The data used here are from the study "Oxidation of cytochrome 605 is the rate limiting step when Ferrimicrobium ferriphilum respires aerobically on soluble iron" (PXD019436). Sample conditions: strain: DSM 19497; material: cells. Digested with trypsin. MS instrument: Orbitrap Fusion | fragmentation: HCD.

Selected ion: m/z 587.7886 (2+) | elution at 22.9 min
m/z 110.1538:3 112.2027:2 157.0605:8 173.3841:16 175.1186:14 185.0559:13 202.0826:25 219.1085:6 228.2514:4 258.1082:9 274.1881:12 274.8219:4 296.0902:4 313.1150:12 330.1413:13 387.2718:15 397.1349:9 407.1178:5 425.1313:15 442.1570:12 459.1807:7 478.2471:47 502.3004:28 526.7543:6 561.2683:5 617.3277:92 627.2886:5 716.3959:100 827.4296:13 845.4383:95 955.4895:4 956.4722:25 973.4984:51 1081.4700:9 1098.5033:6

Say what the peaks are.
716.3959,y6+
845.4383,y7+
617.3277,y5+
973.4984,y8+
478.2471,y8-H2O++
502.3004,y4+
202.0826,b2+
956.4722,y8-NH3+
387.2718,y3+
175.1186,y1+
827.4296,y7-H2O+
185.0559,b2-NH3+
330.1413,b3+
313.1150,b3-NH3+
442.1570,b4-NH3+
274.1881,y2+
258.1082,QE internal
459.1807,b4+
955.4895,y8-H2O+

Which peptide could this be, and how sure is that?
SNQEVDDIVR (0.99)